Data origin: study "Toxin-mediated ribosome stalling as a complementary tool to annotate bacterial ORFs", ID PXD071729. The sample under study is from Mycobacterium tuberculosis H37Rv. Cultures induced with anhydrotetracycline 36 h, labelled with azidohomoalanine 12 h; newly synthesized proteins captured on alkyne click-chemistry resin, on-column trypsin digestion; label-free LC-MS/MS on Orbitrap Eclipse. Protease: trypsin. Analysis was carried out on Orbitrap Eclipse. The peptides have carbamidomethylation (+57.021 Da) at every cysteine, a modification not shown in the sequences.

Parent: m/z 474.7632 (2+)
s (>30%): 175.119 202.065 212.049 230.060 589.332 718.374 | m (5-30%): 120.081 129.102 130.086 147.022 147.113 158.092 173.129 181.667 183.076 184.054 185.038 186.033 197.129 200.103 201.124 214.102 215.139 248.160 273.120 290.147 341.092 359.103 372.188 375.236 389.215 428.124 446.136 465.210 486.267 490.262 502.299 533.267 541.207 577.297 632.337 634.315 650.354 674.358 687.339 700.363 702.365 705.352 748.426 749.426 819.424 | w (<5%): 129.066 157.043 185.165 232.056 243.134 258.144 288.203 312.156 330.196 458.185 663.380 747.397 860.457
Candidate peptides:
1) AQVTAMVTK: fairly high
Modifications: none
Elemental formula: C40H73N11O13S
Error: +0.9 ppm
Cleavages seen: 4 of 8
Source protein: Crossover junction endodeoxyribonuclease RuvC (ruvC, P9WGV9)
Position in protein: 121-129
Species: Mycobacterium tuberculosis
Interpreted peaks: y1 at 147.113; y2 at 248.160; y6 at 650.354; y7 at 749.426; b2 at 200.103; y1-H2O at 129.102; y1-NH3 at 130.086; y8-NH3 at 860.457; b2-NH3 at 183.076
Further peaks fit a co-eluting peptide: ELAGSDSLR, 2+, precursor 474.24. Ions: y1 at 175.119; b2 at 243.134; y2 at 288.203; y3 at 375.236; y4 at 490.262; y5 at 577.297; y6 at 634.315; y7 at 705.352